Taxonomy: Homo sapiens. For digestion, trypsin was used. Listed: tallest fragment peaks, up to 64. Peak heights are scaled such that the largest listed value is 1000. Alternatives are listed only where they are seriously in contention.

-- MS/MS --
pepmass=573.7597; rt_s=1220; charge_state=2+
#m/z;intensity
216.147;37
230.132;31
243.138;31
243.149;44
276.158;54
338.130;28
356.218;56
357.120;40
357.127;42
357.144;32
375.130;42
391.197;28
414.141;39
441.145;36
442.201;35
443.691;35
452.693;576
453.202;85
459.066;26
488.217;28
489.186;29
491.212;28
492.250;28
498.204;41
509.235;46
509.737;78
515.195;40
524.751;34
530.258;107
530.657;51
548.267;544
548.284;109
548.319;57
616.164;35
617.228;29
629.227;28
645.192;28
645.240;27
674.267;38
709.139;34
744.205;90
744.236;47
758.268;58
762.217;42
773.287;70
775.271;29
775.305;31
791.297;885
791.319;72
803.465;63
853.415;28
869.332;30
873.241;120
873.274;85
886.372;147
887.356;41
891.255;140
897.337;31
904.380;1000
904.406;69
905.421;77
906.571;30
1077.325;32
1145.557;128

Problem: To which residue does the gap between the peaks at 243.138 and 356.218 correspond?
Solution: For a gap of 113.080, the match is leucine or isoleucine (L/I), with residue mass 113.084.

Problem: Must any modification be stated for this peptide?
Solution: Yes, the peptide has phosphorylation on Y4.

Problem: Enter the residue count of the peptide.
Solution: Peptide length = 9 residues.

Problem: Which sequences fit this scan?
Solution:
* EILY[+79.9663]GTNEK: near certain, 99%

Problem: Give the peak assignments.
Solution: 243.138 [b2]; 276.158 [y2]; 356.218 [b3]; 357.120 [int(LY[+79.9663])]; 414.141 [int(LY[+79.9663]G)]; 443.691 [y7-H2O^2+]; 452.693 [y7^2+]; 509.235 [y8^2+]; 530.258 [y5-H2O]; 548.267 [y5]; 773.287 [y6-H2O]; 791.297 [y6]; 886.372 [y7-H2O]; 887.356 [y7-NH3]; 904.380 [y7]

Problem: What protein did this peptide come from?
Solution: Calcium-binding protein 39 (CAB39, Q9Y376), residues 52 to 60.